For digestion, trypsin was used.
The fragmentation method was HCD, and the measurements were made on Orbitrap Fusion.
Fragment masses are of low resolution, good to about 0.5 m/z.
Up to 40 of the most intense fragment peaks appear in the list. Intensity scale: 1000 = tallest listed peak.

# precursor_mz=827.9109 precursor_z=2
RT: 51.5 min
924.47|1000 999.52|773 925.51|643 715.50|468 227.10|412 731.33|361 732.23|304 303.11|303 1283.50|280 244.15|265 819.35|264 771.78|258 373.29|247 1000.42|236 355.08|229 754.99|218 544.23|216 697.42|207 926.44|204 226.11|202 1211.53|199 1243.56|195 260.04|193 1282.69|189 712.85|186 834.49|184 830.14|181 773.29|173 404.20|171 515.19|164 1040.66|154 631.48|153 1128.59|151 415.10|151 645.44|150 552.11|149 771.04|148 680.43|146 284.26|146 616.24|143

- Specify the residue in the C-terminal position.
  Lysine, K.

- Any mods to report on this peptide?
  No, none to report.

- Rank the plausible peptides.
    DKEAGDDPPVEEILK | 99%

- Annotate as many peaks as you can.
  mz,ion
924.47,y8
227.10,b2-NH3
731.33,b7
244.15,b2
373.29,y3 or b3
355.08,b3-H2O
754.99,b14++
226.11,b2-H2O
1211.53,y11
260.04,y2
1282.69,y12 or b12
631.48,y5
616.24,b6

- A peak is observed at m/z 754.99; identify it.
  mz=754.99; ion=b14++; description=the first 14 residues (DKEAGDDPPVEEIL), charge 2+